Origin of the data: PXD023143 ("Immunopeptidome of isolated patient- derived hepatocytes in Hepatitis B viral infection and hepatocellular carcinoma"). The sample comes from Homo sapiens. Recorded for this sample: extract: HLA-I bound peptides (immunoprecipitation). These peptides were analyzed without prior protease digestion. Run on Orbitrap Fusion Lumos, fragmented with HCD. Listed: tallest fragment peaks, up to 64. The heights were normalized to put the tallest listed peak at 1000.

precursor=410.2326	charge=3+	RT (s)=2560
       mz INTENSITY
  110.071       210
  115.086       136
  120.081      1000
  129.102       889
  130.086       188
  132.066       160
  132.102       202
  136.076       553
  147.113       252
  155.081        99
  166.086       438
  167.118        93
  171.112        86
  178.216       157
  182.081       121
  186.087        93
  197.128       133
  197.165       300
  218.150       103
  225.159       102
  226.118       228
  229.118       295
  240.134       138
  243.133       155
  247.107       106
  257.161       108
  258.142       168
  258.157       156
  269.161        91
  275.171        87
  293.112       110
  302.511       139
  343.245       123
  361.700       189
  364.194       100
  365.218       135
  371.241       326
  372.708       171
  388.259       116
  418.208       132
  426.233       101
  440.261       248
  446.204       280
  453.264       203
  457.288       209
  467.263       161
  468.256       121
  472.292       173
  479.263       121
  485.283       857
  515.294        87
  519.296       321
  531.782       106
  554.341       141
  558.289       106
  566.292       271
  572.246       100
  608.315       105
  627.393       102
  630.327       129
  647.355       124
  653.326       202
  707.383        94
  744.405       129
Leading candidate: RTLNPQMLQK
How sure: 99%
Modified residues: none
Precursor mass error: +0.2 ppm
Intensity explained: 36%
Protein: Protein SDA1 homolog (SDAD1, Q9NVU7)
Location: 440-449
Taxon: Homo sapiens
Measured neutral mass: 1227.676 Da
Order not fixed by the main ion series: R1-T2
Peak identities: y1-H2O = 129.10, y1-NH3 = 130.09, y1 = 147.11, y2-H2O = 257.16, y2-NH3 = 258.14, b2 = 258.16, y2 = 275.17, a3 = 343.25, y6-NH3++ = 364.19, b3 = 371.24, y6++ = 372.71, y3 = 388.26, internal-TLNP = 426.23, a4 = 457.29, b4-NH3 = 468.26, b4 = 485.28, y4 = 519.30, y5-NH3 = 630.33, y5 = 647.36, y6 = 744.41